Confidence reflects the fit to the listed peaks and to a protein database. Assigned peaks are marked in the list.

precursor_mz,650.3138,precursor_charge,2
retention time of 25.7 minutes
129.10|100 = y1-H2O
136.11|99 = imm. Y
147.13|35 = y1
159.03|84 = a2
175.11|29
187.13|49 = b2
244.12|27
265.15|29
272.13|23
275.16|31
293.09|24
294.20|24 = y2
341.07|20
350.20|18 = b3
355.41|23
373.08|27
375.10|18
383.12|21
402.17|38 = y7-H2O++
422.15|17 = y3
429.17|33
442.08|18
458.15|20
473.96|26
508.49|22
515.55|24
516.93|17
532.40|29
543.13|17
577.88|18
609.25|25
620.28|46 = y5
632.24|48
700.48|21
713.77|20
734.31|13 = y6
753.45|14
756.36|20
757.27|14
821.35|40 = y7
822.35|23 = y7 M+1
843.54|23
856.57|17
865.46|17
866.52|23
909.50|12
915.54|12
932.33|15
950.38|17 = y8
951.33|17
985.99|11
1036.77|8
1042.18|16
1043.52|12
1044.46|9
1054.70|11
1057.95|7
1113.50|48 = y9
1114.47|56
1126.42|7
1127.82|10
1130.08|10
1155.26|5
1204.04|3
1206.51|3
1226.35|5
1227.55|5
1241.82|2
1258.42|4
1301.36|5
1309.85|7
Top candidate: SVYESNPTQFK
Match confidence: 0.99
Modifications: none
Elemental formula: C58H86N14O20
Theoretical neutral mass: 1298.6143 Da
Bond coverage: 8 of 10
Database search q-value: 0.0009
Taxon: Xenopus laevis
Observed mass: 1298.613 Da

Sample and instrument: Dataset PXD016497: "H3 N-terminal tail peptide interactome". The biological source of the sample is Xenopus laevis. The sample: material: egg extract; extract: biotinylated H3.3 N-terminal tail peptide pull-down, streptavidin beads. Protease: trypsin. Fragmentation by HCD; spectra measured on Orbitrap Fusion. Fragment masses are of low resolution, good to about 0.5 m/z.